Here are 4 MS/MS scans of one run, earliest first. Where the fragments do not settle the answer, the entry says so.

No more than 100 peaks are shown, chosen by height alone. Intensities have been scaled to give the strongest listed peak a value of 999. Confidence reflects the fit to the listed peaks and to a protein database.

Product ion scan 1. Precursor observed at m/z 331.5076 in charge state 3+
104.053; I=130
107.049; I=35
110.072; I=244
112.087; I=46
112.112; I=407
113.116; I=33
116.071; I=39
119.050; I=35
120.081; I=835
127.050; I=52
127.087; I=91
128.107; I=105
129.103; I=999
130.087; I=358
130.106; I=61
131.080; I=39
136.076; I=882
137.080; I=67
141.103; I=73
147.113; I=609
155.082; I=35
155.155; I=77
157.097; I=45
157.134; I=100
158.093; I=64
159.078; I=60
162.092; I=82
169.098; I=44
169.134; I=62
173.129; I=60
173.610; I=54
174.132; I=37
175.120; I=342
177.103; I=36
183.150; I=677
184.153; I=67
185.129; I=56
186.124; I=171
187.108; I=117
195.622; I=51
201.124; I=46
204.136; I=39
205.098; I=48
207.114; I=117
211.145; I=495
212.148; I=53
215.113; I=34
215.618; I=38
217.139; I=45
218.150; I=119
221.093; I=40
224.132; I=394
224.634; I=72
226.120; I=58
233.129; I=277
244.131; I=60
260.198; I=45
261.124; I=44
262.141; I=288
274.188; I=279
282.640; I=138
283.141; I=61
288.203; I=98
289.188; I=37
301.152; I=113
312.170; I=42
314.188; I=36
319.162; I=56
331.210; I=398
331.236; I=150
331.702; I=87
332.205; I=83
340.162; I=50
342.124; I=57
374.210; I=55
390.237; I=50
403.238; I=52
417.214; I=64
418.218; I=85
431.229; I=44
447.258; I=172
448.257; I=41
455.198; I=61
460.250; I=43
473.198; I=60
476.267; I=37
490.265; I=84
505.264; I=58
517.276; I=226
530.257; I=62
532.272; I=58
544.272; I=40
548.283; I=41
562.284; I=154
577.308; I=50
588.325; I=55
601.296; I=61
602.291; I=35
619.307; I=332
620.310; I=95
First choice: (+26.02)-LAYGDGKDK [85%]
Modifications: an acetaldehyde adduct on the N-terminus; Calculated mass: 991.4975 Da
Annotated peaks: {"112.112": "a1", "113.116": "a1 iso1", "129.103": "y1-18", "130.087": "y1-17", "130.106": "y1-18 iso1", "136.076": "imm(Y)", "137.080": "imm(Y) iso1", "147.113": "y1", "183.150": "a2", "184.153": "a2 iso1", "186.124": "internal GK", "187.108": "y3-17(2+)", "195.622": "y3(2+)", "211.145": "b2", "212.148": "b2 iso1", "215.618": "y4-17(2+)", "221.093": "internal YG", "224.132": "y4(2+)", "224.634": "y4(2+) iso1", "244.131": "y2-18", "262.141": "y2", "301.152": "y6-18(2+)", "374.210": "b3", "390.237": "y3", "403.238": "a4", "431.229": "b4", "447.258": "y4", "448.257": "y4 iso1", "544.272": "y5-18", "562.284": "y5", "601.296": "y6-18", "619.307": "y6", "620.310": "y6 iso1"}

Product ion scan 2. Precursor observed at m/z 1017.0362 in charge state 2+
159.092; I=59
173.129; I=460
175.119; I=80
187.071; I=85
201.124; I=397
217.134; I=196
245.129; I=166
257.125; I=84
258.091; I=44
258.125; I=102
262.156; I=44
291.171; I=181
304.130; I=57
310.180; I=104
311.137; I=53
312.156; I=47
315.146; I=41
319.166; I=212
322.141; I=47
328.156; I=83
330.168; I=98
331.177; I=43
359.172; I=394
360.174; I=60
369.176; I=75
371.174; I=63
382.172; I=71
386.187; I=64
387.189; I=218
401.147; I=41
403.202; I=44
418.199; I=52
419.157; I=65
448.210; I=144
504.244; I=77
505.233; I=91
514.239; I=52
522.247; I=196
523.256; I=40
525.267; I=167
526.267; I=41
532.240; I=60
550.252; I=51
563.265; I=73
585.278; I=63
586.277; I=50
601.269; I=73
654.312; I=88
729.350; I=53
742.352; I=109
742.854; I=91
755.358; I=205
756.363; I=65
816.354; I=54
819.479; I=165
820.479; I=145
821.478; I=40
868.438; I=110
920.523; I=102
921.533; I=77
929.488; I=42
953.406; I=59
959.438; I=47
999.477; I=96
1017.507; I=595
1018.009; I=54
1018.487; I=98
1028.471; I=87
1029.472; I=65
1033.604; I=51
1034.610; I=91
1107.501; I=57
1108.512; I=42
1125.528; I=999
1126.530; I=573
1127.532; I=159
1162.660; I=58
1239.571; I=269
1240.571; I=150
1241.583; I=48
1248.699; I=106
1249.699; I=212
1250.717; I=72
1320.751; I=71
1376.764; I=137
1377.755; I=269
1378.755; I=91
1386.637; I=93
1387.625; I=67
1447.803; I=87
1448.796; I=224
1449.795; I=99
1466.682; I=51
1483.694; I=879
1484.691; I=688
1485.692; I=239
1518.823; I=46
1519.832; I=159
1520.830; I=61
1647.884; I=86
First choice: AWQQAAGASQLTPTVAYIR isolated at M+1 [90%]
Modifications: none; Calculated mass: 2031.0538 Da; Taxon: Bombyx mori
Annotated peaks: {"159.092": "imm(W)", "175.119": "y1", "258.125": "b2", "386.187": "b3", "514.239": "b4", "585.278": "b5", "586.277": "b5 iso1", "819.479": "y7", "820.479": "y7 iso1", "821.478": "y7 iso2", "920.523": "y8", "921.533": "y8 iso1", "999.477": "b10", "1033.604": "y9", "1034.610": "y9 iso1", "1248.699": "y11", "1249.699": "y11 iso1", "1376.764": "y13", "1447.803": "y14", "1448.796": "y14 iso1", "1449.795": "y14 iso2", "1518.823": "y15", "1519.832": "y15 iso1", "1520.830": "y15 iso2"}

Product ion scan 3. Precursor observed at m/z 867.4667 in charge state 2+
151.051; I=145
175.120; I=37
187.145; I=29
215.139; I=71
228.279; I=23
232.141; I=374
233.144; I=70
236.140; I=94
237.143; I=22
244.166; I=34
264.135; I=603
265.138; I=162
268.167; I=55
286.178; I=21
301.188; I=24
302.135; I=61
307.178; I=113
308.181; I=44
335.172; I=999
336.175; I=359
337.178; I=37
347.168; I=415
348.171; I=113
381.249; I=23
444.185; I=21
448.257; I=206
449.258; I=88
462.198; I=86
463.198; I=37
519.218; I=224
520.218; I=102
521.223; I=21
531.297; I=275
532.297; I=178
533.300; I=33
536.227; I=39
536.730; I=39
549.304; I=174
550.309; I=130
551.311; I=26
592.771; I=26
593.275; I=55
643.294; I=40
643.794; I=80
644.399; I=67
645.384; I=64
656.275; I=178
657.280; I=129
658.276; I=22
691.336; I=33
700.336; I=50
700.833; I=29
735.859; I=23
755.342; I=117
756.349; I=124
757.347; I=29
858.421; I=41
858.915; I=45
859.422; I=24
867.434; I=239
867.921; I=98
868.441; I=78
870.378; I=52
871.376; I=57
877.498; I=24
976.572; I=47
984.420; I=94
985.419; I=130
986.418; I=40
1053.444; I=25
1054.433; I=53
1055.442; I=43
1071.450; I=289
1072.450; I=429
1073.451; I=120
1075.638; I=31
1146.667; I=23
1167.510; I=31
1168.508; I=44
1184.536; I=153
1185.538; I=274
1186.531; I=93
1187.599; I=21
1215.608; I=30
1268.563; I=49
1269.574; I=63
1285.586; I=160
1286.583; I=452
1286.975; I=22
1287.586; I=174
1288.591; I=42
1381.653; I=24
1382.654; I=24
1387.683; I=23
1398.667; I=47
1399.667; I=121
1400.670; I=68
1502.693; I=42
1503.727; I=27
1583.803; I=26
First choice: SDVATNAVVK(+57.02)MFLGPK [30%]; alternatively SDVATNAVVKM(+57.02)FLGPK [5%]
The peaks do not settle the modification site.
Annotated peaks, taking the likeliest candidate: {"244.166": "y2", "301.188": "y3", "302.135": "b3", "877.498": "y7", "976.572": "y8", "1075.638": "y9", "1146.667": "y10"}

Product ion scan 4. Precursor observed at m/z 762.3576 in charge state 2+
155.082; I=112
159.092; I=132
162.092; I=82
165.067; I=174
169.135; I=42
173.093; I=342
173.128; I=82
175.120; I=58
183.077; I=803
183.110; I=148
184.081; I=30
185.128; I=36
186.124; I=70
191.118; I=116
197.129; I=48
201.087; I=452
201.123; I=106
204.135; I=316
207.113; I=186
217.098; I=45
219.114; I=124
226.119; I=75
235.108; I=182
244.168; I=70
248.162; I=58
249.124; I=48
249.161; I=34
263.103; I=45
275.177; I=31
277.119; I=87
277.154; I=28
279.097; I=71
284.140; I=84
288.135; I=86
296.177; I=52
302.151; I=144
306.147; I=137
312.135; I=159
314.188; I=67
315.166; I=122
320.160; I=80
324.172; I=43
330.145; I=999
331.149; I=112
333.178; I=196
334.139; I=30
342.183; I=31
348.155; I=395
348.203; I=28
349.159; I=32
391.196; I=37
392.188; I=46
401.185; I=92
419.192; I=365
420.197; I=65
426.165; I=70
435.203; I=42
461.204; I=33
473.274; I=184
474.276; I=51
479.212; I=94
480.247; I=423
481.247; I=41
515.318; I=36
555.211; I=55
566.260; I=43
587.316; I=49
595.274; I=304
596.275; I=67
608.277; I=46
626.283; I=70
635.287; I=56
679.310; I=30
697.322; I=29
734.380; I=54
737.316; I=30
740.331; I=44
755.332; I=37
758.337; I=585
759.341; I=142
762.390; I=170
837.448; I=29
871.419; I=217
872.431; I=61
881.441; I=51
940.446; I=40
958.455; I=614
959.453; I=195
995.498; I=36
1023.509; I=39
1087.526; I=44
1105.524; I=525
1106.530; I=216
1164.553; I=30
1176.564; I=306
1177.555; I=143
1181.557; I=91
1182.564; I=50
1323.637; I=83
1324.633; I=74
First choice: (+42.01)-ASFAFSIYDFEGK [90%]
Modifications: acetylation on the N-terminus; Calculated mass: 1522.6980 Da
Annotated peaks: {"173.093": "a2", "173.128": "internal SI-28", "183.077": "b2-18", "184.081": "b2-18 iso1", "186.124": "y2-18", "191.118": "internal FA-28", "201.087": "b2", "201.123": "internal SI", "204.135": "y2", "207.113": "internal SF-28", "217.098": "internal SF-18", "219.114": "internal FA", "235.108": "internal SF", "249.124": "internal FE-28", "249.161": "internal IY-28", "263.103": "internal DF", "277.119": "internal FE", "277.154": "internal IY", "279.097": "internal YD", "288.135": "internal SFA-18", "306.147": "internal SFA", "315.166": "y3-18", "320.160": "a3", "330.145": "b3-18", "331.149": "b3-18 iso1", "333.178": "y3", "334.139": "internal FEG", "348.155": "b3", "349.159": "b3 iso1", "391.196": "a4", "401.185": "b4-18", "419.192": "b4", "420.197": "b4 iso1", "426.165": "internal YDF", "479.212": "internal SIYD", "480.247": "y4", "481.247": "y4 iso1", "555.211": "internal YDFE", "566.260": "b5", "595.274": "y5", "596.275": "y5 iso1", "635.287": "b6-18", "697.322": "y12-17(2+)", "740.331": "y6-18", "758.337": "y6", "759.341": "y6 iso1", "871.419": "y7", "940.446": "y8-18", "958.455": "y8", "959.453": "y8 iso1", "1105.524": "y9", "1106.530": "y9 iso1", "1176.564": "y10", "1323.637": "y11", "1324.633": "y11 iso1"}

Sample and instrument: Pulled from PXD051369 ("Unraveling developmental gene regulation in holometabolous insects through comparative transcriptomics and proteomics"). The sample analysed here came from Bombyx mori. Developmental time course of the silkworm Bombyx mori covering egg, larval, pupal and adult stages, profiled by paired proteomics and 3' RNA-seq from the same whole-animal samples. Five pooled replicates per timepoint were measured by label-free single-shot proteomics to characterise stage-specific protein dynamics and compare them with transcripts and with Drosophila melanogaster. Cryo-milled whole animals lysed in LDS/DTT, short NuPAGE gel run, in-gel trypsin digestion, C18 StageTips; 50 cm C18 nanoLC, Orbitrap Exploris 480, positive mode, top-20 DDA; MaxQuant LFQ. Experimental condition: material: whole animal; time: pupa, day 3 post-pupation; stage: pupa. Proteolytic enzyme: trypsin. The peptide ions were fragmented by HCD; the mass spectrometer was Orbitrap Exploris 480.